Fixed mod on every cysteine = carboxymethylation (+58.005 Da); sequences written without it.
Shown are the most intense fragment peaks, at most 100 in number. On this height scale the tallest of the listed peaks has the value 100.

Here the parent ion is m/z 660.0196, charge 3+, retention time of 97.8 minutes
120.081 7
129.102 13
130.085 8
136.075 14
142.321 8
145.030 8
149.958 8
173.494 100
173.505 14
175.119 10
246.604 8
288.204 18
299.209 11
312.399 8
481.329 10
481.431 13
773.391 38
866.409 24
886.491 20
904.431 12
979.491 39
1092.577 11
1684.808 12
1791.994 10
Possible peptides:
#1 IPPPAM(+15.99)NEIILGANQDIR (0.90)
Mods: oxidation on M6
Monoisotopic mass: 1977.0353 Da
Mass error: +0.8 ppm
Backbone bonds with an ion: 6 of 17
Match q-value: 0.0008
Source protein: Replication factor C subunit 1 (RFC1, P35251)
Position in protein: 795-812
Species: Homo sapiens
Precursor neutral mass: 1977.037 Da
Annotation:
175.119	y1
288.204	y2
773.391	y7
866.409	b8
979.491	b9
1092.577	b10

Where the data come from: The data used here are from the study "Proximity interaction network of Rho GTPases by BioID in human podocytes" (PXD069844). The sample was sourced from Homo sapiens. Recorded for this sample: material: immortalized podocytes, streptavidin pulldown. Enzymatic digestion was performed using trypsin. The spectra were recorded on Orbitrap Fusion.